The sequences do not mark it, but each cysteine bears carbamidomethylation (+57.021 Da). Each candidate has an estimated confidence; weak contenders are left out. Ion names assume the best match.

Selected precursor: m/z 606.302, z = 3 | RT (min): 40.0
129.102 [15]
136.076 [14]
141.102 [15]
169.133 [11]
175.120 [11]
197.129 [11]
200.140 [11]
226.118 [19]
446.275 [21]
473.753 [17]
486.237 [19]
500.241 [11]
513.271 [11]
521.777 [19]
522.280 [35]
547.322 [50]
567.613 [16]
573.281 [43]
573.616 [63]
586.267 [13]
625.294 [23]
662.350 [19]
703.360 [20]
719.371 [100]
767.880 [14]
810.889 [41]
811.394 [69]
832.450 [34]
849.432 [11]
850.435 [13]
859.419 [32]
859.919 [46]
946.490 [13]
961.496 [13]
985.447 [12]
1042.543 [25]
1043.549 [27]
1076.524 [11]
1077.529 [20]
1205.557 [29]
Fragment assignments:
719.371 → y7
811.394 → y15(2+) iso1
573.616 → y16(3+) iso1
547.322 → y5
859.919 → y16(2+) iso1
573.281 → y16(3+)
810.889 → y15(2+)
832.450 → y8
859.419 → y16(2+)
446.275 → y4
662.350 → y6
961.496 → y9
985.447 → b9
169.133 → a2
197.129 → b2
175.120 → y1
513.271 → internal-PSEAK
1076.524 → y10
Plausible peptides:
#1 VPSEAKEDELGDTTGLR - 99%
Molecular formula: C75H125N21O31
Calculated mass: 1815.8850 Da
Explained intensity: 60%
Backbone bonds with an ion: 10 of 16
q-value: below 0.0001
Protein match: Splicing factor 3b, subunit 3, putative (TGME49_230960, A0A125YIG4)
Stretches of unproven order: S3-E7, T14-L16

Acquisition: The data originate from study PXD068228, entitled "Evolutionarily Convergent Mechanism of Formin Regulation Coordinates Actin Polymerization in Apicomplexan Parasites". The sample analysed here came from Toxoplasma gondii ME49. Sample details: strain: ME49; extract: in-gel tryptic digest. Proteins were cut into peptides with trypsin. The mass spectrometer used for acquisition was Orbitrap Eclipse.